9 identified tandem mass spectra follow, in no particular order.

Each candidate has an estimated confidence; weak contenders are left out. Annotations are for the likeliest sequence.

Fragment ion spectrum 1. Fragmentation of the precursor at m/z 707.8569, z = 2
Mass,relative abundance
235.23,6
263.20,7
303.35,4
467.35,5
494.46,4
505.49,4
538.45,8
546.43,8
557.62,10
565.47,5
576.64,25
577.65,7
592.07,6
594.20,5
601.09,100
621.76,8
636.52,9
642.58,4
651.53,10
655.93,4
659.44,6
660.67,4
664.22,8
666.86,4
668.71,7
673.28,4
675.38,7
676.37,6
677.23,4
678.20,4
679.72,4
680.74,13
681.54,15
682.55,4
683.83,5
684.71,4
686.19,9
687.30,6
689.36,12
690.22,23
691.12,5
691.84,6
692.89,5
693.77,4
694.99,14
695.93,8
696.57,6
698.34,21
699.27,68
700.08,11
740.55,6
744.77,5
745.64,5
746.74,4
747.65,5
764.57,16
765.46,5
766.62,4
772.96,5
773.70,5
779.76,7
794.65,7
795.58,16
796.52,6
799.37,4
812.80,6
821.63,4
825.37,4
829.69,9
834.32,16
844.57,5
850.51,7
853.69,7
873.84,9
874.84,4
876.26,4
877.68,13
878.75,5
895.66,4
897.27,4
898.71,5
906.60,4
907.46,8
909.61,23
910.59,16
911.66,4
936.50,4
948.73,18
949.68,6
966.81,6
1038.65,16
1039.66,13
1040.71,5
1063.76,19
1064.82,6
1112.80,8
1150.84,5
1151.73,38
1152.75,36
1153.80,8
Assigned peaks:
ion	m/z
y3	303.35
b4	467.35
b5	538.45
y5	565.47
y11(2+)	601.09
y6	636.52
b6	651.53
precursor-H2O(2+)	699.27
y7	764.57
y7 isotope	765.46
y8	877.68
y8 isotope	878.75
y9	948.73
y9 isotope	949.68
y10	1063.76
y10 isotope	1064.82
b10	1112.80
b11-H2O	1151.73
Peptide matches:
1. TIHDAIQAFDGAR (confidence 0.99)

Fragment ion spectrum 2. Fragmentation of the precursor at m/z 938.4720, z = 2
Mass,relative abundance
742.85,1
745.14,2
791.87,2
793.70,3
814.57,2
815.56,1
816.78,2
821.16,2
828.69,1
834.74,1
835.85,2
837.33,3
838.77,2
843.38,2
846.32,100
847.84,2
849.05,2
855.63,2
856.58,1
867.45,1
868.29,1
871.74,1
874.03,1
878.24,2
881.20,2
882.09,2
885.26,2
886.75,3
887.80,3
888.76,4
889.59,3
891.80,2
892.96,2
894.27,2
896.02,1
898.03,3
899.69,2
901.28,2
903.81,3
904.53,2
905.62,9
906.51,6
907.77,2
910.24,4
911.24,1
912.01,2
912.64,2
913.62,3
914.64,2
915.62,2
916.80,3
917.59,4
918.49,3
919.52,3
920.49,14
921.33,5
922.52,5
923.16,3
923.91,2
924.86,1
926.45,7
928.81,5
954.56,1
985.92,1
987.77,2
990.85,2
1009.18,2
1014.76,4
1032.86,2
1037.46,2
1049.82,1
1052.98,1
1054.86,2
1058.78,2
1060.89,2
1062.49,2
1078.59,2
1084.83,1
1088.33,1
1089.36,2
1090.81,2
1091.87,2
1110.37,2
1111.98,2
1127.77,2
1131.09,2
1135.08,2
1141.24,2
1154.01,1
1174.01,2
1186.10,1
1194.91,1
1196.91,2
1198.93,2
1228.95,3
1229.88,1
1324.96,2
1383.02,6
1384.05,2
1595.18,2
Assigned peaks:
ion	m/z
y16(2+)	846.32
y8	886.75
y9	1014.76
y10	1127.77
y13	1383.02
y13 isotope	1384.05
Peptide matches:
1. NAPPNPSAIQGSGVYTFR (confidence 0.90)

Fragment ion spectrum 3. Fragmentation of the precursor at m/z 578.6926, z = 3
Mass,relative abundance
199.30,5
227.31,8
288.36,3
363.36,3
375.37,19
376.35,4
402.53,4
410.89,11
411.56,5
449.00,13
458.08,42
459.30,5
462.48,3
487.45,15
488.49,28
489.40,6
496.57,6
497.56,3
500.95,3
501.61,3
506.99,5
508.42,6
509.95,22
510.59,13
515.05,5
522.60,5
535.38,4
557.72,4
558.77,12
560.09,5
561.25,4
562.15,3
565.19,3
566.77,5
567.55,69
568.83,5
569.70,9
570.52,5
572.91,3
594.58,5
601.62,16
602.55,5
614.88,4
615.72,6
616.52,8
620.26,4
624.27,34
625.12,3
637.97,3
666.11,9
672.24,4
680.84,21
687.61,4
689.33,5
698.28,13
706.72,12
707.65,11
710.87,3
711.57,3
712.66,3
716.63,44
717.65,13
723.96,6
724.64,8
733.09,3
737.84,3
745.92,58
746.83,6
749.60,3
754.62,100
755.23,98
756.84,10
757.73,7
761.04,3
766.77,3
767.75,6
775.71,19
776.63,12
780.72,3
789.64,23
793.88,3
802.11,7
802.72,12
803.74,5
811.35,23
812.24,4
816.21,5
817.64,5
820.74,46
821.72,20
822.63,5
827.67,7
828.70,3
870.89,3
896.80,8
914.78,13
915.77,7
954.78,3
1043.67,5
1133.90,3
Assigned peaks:
ion	m/z
b2	227.31
y2	288.36
y3	375.37
y3 isotope	376.35
b7(2+)	410.89
y8-H2O(2+)	449.00
y8(2+)	458.08
y4	488.49
y4 isotope	489.40
b4	496.57
b9(2+)	509.95
y9(2+)	515.05
b10(2+)	567.55
y5	601.62
y5 isotope	602.55
b11(2+)	624.27
b12(2+)	680.84
y12(2+)	698.28
b6	706.72
y6	716.63
y6 isotope	717.65
y13(2+)	754.62
b14(2+)	780.72
b7-H2O or y14-NH3(2+)	802.72
y14(2+)	811.35
y7	817.64
b7	820.74
b7 isotope	821.72
y8	914.78
y8 isotope	915.77
b10	1133.90
Peptide matches:
1. ILLRPINPTDLISIR (confidence 0.99)
Source protein: Enoyl reductase (ER) domain-containing protein (SELMODRAFT_268499, D8SES2)

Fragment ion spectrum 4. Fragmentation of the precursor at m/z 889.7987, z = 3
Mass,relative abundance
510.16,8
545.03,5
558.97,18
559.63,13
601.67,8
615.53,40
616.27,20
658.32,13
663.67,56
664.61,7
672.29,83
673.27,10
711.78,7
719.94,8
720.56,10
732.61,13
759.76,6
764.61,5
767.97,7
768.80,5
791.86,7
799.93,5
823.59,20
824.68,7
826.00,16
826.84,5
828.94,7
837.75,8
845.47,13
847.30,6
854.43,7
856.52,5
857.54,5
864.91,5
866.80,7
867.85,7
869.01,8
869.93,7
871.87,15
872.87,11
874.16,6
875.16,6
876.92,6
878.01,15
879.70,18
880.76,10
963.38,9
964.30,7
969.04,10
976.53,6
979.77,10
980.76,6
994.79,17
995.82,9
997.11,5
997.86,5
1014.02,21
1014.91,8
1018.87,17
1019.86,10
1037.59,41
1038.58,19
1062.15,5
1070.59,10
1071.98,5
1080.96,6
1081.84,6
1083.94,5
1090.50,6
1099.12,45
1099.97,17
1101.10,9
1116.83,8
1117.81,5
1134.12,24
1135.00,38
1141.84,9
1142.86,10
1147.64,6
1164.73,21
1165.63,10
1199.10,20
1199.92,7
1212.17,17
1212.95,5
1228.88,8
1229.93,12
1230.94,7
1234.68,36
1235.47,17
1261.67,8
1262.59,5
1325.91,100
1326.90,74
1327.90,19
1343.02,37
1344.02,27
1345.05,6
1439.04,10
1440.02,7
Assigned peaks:
ion	m/z
b11(2+) or b16(3+)	558.97
b12(2+)	615.53
y12(2+)	663.67
b13(2+)	672.29
y7	732.61
y23(3+)	823.59
b16(2+)	837.75
y8	879.70
y17(2+)	963.38
b10	979.77
b10 isotope	980.76
y9	994.79
y9 isotope	995.82
y18(2+)	1014.02
b11	1116.83
b11 isotope	1117.81
y10	1141.84
y22(2+)	1199.10
y11	1228.88
b12	1229.93
b12 isotope	1230.94
y12	1325.91
y12 isotope	1326.90
b13	1343.02
b13 isotope	1344.02
y13	1439.04
Peptide matches:
1. SLAEAGLTHVHLLPSFDFGSVNEVK (confidence 0.99)

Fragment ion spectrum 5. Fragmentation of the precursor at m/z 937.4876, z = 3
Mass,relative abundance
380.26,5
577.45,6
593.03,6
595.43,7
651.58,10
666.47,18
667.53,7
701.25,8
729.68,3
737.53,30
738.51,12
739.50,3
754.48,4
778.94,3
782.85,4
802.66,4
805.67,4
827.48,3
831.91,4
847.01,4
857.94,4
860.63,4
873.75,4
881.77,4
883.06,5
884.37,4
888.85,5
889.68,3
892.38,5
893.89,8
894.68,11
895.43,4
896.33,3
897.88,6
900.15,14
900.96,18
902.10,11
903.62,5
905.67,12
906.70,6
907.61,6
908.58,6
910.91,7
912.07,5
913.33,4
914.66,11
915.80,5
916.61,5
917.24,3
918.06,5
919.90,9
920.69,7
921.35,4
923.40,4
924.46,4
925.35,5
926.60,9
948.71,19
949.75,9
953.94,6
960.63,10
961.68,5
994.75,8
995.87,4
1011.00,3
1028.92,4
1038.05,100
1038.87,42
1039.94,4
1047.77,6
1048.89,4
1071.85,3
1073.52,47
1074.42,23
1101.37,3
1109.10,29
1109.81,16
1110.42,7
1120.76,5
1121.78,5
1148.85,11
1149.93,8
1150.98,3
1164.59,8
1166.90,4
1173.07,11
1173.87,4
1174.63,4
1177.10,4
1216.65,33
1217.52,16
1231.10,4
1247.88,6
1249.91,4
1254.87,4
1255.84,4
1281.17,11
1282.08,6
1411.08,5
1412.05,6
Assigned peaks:
ion	m/z
b3	380.26
b5-H2O	577.45
b5	595.43
b13(2+)	651.58
b6	666.47
b6 isotope	667.53
y6 or b7	737.53
y25(3+)	900.15
y8	948.71
y8 isotope	949.75
y9	1047.77
y9 isotope	1048.89
y20(2+)	1073.52
y21(2+)	1109.10
y10	1148.85
y10 isotope	1149.93
y22(2+)	1173.07
y11	1247.88
y24(2+)	1281.17
Peptide matches:
1. (+42.01)-AHESQAAPAPSIVVYVTVPNKEEGFK (confidence 0.99)
Source protein: Uncharacterized protein (SELMODRAFT_89815, D8RB16)

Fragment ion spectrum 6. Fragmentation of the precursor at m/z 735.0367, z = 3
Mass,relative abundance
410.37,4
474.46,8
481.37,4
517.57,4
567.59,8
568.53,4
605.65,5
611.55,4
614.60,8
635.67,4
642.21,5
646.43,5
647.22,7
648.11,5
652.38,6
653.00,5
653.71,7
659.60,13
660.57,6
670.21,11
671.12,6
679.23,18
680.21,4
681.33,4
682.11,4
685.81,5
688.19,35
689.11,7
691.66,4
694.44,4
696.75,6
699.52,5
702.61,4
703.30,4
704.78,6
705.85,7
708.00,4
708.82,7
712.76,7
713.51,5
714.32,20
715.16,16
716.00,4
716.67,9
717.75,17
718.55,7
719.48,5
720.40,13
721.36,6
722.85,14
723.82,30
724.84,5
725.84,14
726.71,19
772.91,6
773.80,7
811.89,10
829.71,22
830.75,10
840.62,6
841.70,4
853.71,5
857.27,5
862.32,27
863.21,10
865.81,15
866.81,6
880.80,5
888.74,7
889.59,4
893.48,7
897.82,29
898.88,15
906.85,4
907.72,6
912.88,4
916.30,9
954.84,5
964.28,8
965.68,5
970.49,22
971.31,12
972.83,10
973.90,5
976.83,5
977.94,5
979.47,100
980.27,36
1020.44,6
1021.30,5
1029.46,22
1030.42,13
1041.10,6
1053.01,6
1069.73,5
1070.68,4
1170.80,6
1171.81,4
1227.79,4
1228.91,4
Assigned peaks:
ion	m/z
y4	474.46
b4	481.37
y6	659.60
y6 isotope	660.57
b12(2+)	688.19
y15(2+)	811.89
y8 or b15(2+)	829.71
y16(2+)	862.32
b16(2+)	865.81
y17(2+)	897.82
b17(2+)	916.30
b18(2+)	972.83
y18(2+)	979.47
b19(2+)	1029.46
Peptide matches:
1. VFYATDKDETGM(+15.99)VANATLIK (confidence 0.99)

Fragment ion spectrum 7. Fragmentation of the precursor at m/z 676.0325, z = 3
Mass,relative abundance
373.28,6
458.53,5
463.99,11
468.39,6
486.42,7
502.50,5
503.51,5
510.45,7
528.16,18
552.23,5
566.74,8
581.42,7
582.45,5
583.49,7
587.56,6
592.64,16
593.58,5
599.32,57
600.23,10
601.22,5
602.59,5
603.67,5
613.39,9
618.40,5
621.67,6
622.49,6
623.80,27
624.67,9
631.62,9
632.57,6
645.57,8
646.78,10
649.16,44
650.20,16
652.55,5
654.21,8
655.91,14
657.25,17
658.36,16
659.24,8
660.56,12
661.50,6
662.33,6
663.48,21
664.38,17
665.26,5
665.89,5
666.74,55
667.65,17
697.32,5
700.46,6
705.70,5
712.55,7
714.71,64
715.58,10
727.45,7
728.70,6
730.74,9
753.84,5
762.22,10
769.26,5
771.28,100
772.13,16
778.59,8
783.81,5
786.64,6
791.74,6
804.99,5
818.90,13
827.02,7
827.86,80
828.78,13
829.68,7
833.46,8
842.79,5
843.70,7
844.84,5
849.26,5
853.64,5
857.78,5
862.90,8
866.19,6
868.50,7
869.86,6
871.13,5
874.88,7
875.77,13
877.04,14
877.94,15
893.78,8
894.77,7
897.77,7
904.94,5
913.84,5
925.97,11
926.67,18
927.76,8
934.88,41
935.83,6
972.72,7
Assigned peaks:
ion	m/z
b4	373.28
y7(2+)	463.99
y8(2+)	528.16
y9(2+)	592.64
b6 or b11(2+)	599.32
y10(2+)	649.16
y16(3+)	657.25
y5	700.46
y11(2+)	714.71
y12(2+)	771.28
y13(2+)	827.86
y14(2+)	877.04
b16(2+) or y7	926.67
y15(2+)	934.88
Peptide matches:
1. GTDVLLMIEKPELFHQR (confidence 0.99)

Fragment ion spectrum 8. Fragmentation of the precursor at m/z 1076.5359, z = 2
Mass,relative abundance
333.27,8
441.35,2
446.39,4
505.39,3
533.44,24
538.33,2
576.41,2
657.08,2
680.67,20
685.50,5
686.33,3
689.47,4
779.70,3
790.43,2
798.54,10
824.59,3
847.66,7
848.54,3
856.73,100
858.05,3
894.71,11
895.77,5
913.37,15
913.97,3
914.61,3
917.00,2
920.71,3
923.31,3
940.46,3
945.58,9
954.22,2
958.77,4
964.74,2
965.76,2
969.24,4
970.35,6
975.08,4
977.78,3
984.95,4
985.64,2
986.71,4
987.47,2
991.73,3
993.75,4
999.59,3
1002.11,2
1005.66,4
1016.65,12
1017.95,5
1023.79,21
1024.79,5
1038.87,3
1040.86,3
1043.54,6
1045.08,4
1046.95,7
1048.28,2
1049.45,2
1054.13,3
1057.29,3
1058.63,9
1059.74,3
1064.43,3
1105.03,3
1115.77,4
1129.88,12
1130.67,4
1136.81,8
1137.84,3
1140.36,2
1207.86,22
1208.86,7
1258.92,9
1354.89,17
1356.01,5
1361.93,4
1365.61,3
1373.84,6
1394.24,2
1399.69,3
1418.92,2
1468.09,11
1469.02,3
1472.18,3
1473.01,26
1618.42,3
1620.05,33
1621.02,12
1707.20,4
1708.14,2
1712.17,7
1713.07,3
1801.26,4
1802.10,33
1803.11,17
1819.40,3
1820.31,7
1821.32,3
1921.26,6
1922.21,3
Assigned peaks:
ion	m/z
y3	333.27
b4	441.35
y4	446.39
y5	533.44
y6	680.67
b6	685.50
b6 isotope	686.33
y7	779.70
b7	798.54
y15(2+)	856.73
y8	894.71
y8 isotope	895.77
y16(2+)	913.37
b8	945.58
y9-H2O	1005.66
b9	1016.65
y9	1023.79
y9 isotope	1024.79
b10	1129.88
y10	1136.81
y10 isotope	1137.84
y11	1207.86
y11 isotope	1208.86
b11	1258.92
y12	1354.89
b12	1373.84
y13	1468.09
y13 isotope	1469.02
b13	1473.01
b14	1620.05
b14 isotope	1621.02
b15	1707.20
b15 isotope	1708.14
y15	1712.17
y15 isotope	1713.07
b16-H2O	1802.10
b16	1820.31
b16 isotope	1821.32
b17	1921.26
Peptide matches:
1. (-17.03)-QTDLPFLM(+15.99)AIEDVFSITGR (confidence 0.99)

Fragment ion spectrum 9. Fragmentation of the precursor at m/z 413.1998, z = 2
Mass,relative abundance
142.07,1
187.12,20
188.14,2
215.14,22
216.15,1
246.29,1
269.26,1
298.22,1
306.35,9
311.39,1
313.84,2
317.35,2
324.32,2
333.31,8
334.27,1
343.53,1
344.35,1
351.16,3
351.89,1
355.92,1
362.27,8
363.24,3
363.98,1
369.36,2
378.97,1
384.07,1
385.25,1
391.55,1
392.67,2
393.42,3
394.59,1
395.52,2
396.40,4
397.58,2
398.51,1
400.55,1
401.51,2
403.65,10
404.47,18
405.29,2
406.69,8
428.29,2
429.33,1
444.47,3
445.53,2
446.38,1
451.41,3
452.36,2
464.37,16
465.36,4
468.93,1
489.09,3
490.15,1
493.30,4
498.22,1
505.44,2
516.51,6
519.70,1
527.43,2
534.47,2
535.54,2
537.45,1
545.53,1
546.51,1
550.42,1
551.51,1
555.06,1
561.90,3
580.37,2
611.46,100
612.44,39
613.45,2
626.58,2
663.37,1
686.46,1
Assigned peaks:
ion	m/z
a2	187.12
b2	215.14
y5(2+)	306.35
y3	333.31
b3	362.27
precursor-H2O(2+)	404.47
y4	464.37
b4	493.30
b5	580.37
y5	611.46
y5 isotope	612.44
Peptide matches:
1. DVFMSAR (confidence 0.98)

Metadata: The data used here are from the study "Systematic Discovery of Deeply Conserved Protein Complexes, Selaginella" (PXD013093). organism=Selaginella moellendorffii. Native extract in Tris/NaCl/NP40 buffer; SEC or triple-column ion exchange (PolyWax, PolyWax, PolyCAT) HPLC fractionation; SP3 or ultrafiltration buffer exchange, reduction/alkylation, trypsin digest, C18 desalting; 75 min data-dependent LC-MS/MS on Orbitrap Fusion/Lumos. Digestion protease: trypsin. Note that the instrument was Orbitrap Fusion Lumos. Low-resolution MS/MS; allow 0.5 m/z on fragment masses.